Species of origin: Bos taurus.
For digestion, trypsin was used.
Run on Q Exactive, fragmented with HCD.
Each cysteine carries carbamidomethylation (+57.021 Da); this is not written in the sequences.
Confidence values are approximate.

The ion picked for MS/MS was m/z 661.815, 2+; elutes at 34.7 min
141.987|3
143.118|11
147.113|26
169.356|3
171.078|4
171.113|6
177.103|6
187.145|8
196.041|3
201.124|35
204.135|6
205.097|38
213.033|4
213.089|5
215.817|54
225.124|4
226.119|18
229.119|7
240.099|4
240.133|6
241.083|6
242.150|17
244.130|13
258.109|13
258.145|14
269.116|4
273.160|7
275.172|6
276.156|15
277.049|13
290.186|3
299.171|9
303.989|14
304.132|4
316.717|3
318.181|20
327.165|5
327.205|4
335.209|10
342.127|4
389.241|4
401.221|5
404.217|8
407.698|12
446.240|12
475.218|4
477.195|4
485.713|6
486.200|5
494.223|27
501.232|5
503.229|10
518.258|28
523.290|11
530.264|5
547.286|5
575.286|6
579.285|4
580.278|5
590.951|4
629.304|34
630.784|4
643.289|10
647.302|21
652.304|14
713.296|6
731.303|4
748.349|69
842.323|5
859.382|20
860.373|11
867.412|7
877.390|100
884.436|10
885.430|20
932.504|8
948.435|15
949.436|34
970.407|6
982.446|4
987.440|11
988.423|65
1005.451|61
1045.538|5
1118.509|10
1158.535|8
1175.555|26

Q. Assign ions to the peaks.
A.
147.113,y1 +K
276.156,y2 +E
404.217,y3 +Q
518.258,y4 +N
647.302,y5 +E
748.349,y6 +T
877.390,y7 +E
1005.451,y8 +Q
503.229,y8++
1175.555,y10 +GI
205.097,b2 +FG
318.181,b3 +I
446.240,b4 +Q
575.286,b5 +E
258.145,y2-H2O
501.232,y4-NH3
859.382,y7-H2O
860.373,y7-NH3
987.440,y8-H2O
988.423,y8-NH3
494.223,y8-H2O++
1158.535,y10-NH3
177.103,a2
290.186,a3
547.286,a5
143.118,GI-CO internal
171.113,GI internal
240.099,QE-H2O internal
242.150,IQ internal
258.109,QE internal
299.171,GIQ internal

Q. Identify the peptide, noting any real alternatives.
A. FGIQETENQEK - almost certain

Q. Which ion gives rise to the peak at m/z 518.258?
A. That's y4 at m/z 518.258, in other words the last 4 residues (NQEK), charge 1+.

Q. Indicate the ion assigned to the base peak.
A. It is y7 at m/z 877.390: the last 7 residues (ETENQEK), charge 1+.

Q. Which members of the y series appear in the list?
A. y1, y2, y3, y4, y5, y6, y7, y8 and y10.